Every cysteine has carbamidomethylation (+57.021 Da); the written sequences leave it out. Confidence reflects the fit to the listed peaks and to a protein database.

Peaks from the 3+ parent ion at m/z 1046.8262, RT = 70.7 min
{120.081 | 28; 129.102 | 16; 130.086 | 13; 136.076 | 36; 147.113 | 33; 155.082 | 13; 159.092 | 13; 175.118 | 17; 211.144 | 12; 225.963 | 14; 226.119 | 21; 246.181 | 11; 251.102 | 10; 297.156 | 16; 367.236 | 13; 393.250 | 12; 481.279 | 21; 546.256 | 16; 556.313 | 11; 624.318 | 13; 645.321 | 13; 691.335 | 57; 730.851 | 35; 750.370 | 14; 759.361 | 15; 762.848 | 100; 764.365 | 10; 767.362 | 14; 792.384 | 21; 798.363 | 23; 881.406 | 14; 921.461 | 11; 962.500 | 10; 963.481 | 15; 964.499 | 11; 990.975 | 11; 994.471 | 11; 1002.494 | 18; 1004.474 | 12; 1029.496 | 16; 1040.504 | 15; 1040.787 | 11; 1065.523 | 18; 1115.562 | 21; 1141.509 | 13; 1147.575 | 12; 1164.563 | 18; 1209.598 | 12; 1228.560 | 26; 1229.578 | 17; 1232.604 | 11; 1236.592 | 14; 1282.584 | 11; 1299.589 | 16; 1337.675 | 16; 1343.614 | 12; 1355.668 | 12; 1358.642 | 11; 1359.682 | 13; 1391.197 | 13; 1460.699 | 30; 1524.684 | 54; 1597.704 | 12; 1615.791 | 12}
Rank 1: DYPGIVNPLDGSDVTAPQASM(+15.99)M(+15.99)YQYFVK (probable)
Calculated monoisotopic mass: 3137.4362 Da
Mass error: +6.6 ppm
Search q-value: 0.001
Species: Scophthalmus maximus
Neutral mass: 3137.457 Da
Ions assigned:
120.081: F immonium
129.102: y1-H2O
130.086: y1-NH3
136.076: Y immonium
147.113: y1
246.181: y2
251.102: a2
297.156: internal APQ
367.236: internal PGIV
393.250: y3
481.279: internal PGIVN
546.256: b5
556.313: y4
645.321: b6
730.851: y12-CH4SO++
759.361: b7
762.848: y12++
798.363: y13++
994.471: y7
1141.509: y8
1299.589: y10
1343.614: b13
1524.684: y12

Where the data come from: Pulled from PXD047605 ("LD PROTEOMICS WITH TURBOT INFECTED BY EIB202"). The sample under study is from Scophthalmus maximus. Sample details: material: liver lipid droplets; time: 48 hours post-injection; treatment: PBS injection (control). Digestion protease: trypsin. Spectra were acquired by HCD fragmentation; the instrument was Q Exactive HF.